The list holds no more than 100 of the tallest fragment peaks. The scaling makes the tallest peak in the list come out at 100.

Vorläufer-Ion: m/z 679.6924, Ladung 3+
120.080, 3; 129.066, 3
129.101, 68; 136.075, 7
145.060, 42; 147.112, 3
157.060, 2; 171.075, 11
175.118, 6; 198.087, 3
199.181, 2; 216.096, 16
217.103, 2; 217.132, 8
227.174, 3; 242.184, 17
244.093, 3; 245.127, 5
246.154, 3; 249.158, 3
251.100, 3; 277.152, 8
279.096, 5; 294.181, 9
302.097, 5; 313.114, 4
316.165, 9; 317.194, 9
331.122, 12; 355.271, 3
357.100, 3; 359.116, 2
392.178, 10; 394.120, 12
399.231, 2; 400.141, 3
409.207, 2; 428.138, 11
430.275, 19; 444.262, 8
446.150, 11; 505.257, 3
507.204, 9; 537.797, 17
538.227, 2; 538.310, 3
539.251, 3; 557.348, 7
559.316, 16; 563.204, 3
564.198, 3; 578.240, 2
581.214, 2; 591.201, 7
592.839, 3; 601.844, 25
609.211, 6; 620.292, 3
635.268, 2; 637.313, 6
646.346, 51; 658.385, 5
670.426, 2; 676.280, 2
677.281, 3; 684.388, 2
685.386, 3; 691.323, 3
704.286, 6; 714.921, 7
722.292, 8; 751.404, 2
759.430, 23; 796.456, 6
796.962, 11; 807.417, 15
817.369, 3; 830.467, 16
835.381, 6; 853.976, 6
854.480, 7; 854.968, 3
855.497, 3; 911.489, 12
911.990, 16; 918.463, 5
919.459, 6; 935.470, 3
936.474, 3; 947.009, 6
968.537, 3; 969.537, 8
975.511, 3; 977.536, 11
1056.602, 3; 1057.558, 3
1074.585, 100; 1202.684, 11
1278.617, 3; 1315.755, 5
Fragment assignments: 120.08 F immonium, 129.07 internal-GA, 136.08 Y immonium, 145.06 b2, 175.12 y1, 198.09 b3-H2O, 199.18 internal-LL-CO, 216.10 b3, 217.13 internal-PF-CO, 227.17 internal-LL, 242.18 internal-LK, 244.09 internal-GAD, 245.13 internal-PF, 246.15 y2, 249.16 internal-YL-CO, 251.10 internal-DY-CO, 277.15 internal-YL, 279.10 internal-DY, 302.10 internal-ADD, 313.11 b4-H2O, 316.17 internal-PFA, 317.19 y3, 331.12 b4, 355.27 internal-LLK, 359.12 internal-GADD, 392.18 internal-DYL, 394.12 internal-DDY, 428.14 b5-H2O, 430.28 y4, 446.15 b5, 507.20 internal-DDYL, 537.80 y10(2+), 559.32 y5, 581.21 a6, 591.20 b6-H2O, 592.84 y11-H2O(2+), 601.84 y11(2+), 609.21 b6, 646.35 y6, 658.39 y12(2+), 704.29 b7-H2O, 714.92 y13(2+), 722.29 b7, 759.43 y7, 796.46 y14(2+), 796.96 y14(2+) M+1, 817.37 b8-H2O, 830.47 y8, 835.38 b8, 853.98 y15(2+), 854.48 y15(2+) M+1, 911.49 y16(2+), 911.99 y16(2+) M+1, 947.01 y17(2+), 975.51 y18(2+), 977.54 y9, 1057.56 y10-NH3, 1074.59 y10, 1202.68 y11, 1278.62 b12, 1315.76 y12
Peptide matches:
- SGADDYLLKPFALSELAAR (confidence 0.99)
Formula: C92H145N23O29; Explained intensity: 75%; Bond coverage: 18 of 18; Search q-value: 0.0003

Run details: Proteins were proteolysed with trypsin. MS instrument: Orbitrap Exploris 480 | fragmentation: HCD.